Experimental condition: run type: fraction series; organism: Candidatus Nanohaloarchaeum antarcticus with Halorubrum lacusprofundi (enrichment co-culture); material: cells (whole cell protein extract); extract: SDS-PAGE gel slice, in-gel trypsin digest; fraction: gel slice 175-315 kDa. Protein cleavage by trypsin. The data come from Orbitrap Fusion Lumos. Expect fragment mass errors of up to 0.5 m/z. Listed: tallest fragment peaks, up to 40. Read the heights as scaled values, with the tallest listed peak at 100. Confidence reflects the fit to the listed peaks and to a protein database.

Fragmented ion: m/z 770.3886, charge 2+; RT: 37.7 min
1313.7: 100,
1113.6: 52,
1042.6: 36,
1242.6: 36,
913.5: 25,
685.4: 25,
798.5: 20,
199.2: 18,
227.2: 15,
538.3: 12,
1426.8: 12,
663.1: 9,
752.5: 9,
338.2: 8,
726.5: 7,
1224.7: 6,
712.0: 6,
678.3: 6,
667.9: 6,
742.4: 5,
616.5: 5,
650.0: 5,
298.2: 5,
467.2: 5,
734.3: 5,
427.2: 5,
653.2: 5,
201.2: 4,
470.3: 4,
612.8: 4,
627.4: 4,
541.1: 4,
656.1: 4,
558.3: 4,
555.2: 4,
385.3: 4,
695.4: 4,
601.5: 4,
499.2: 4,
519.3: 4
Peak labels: a2 = 199.2, b2 = 227.2, b3 = 298.2, y2 = 338.2, b4 = 427.2, y3 = 467.2, a5 = 470.3, y4 = 538.3, y10-H2O(2+) = 612.8, b6 = 627.4, y5 = 685.4, b7 = 742.4, y6 = 798.5, y7 = 913.5, y8 = 1042.6, y9 = 1113.6, y10-H2O = 1224.7, y10 = 1242.6, y11 = 1313.7, y12 = 1426.8
Possible sequences:
1) ILAEAEDLFAEYR: almost certain
Modifications: none
Elemental formula: C70H106N16O23
Monoisotopic mass: 1538.7617 Da
Precursor mass error: +0.6 ppm
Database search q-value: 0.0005
Measured neutral mass: 1538.763 Da
Stretches of unproven order: Y12-R13